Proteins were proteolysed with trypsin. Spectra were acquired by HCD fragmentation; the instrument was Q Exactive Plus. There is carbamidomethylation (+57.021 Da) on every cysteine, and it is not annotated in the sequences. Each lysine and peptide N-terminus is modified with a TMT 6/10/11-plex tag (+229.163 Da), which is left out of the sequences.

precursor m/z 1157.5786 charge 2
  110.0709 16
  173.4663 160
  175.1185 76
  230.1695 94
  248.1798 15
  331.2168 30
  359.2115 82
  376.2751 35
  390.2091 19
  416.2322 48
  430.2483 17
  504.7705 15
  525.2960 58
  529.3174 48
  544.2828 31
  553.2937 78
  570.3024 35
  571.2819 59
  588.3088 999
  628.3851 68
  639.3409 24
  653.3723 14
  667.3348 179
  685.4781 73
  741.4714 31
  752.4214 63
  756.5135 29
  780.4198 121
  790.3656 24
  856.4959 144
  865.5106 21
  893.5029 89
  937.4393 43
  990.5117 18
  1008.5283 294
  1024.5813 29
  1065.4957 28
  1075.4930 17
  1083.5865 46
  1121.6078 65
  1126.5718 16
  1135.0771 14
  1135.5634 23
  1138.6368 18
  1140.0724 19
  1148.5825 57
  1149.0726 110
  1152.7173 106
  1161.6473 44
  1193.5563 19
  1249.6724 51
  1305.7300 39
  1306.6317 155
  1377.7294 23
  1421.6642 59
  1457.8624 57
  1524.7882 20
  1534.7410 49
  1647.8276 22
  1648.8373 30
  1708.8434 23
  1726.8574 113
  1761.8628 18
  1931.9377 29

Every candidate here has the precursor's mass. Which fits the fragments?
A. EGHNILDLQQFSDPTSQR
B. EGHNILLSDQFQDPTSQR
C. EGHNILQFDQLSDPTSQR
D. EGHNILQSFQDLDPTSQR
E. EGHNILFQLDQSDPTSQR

Answer A: EGHNILDLQQFSDPTSQR. Matching the b and y ions to the spectrum gives 24 for A, 14 for B, 16 for C, 14 for D and 16 for E.

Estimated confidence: 99%
Matched peaks: 175.12: y(1)+ | 390.21: y(3)+ | 588.31: y(5)+ | 790.37: y(7)+ | 937.44: y(8)+ | 1065.50: y(9)+ | 1193.56: y(10)+ | 1306.63: y(11)+ | 1421.66: y(12)+ | 1534.74: y(13)+ | 1647.83: y(14)+ | 1761.86: y(15)+ | 359.21: b(1)+ | 416.23: b(2)+ | 553.29: b(3)+ | 667.33: b(4)+ | 780.42: b(5)+ | 893.50: b(6)+ | 1008.53: b(7)+ | 1121.61: b(8)+ | 1249.67: b(9)+ | 1377.73: b(10)+ | 1524.79: b(11)+ | 1726.86: b(13)+ | 570.30: y(5)-H2O+ | 571.28: y(5)-NH3+ | 990.51: b(7)-H2O+ | 1708.84: b(13)-H2O+ | 331.22: a(1)+ | 525.30: a(3)+ | 639.34: a(4)+ | 752.42: a(5)+ | 865.51: a(6)+ | 1148.58: precursor-H2O++ | 1149.07: precursor-NH3++ | 110.07: immonium H | 230.17: intact tag | 1648.84: y(14)+ M+1